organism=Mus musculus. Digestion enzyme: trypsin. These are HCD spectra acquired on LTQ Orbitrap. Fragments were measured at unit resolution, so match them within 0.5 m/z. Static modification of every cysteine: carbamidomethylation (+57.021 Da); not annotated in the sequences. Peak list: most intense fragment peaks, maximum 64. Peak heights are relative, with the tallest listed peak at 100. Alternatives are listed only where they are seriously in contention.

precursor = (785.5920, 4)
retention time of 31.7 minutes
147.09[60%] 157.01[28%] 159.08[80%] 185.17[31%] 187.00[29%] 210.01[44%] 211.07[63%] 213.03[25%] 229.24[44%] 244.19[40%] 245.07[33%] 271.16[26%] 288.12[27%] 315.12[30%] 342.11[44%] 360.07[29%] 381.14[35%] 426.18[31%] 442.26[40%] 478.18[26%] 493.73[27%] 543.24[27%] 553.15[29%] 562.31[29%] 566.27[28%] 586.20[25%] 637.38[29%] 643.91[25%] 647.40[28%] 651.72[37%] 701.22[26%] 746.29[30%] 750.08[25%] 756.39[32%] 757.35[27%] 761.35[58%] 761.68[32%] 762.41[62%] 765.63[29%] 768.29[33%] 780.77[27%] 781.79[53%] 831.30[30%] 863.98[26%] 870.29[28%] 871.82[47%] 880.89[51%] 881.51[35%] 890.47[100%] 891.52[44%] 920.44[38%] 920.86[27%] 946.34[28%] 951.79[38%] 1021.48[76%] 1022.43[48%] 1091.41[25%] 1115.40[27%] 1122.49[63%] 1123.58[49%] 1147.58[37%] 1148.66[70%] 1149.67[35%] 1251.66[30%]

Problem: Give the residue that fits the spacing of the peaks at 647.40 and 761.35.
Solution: The spacing of 113.95 matches asparagine (N), whose residue mass is 114.04.

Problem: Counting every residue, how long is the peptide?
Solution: 26 residues.

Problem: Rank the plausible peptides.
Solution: WTHDKYQGDGIVEDDEETMENNEEKK [0.99]

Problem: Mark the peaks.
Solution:
147.09	y1
159.08	immonium W
213.03	b3²⁺
288.12	b2
381.14	y6²⁺
566.27	b9²⁺
647.40	y5
761.35	y6
765.63	b13²⁺
831.30	b6
870.29	y14²⁺
890.47	y7
891.52	y7 13C
951.79	y24³⁺
1021.48	y8
1022.43	y8 13C
1091.41	y19²⁺
1122.49	y9
1123.58	y9 13C
1251.66	y10

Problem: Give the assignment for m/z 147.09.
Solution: The annotation at m/z 147.09 is y1, which stands for the last residue (K), charge 1+.

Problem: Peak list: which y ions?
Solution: y1, y5, y6, y7, y8, y9, y10, y14, y19 and y24.

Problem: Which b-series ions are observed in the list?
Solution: b2, b3, b6, b9 and b13.

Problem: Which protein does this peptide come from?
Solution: Bcl-2-associated transcription factor 1 (Bclaf1, Q8K019), residues 886 to 911.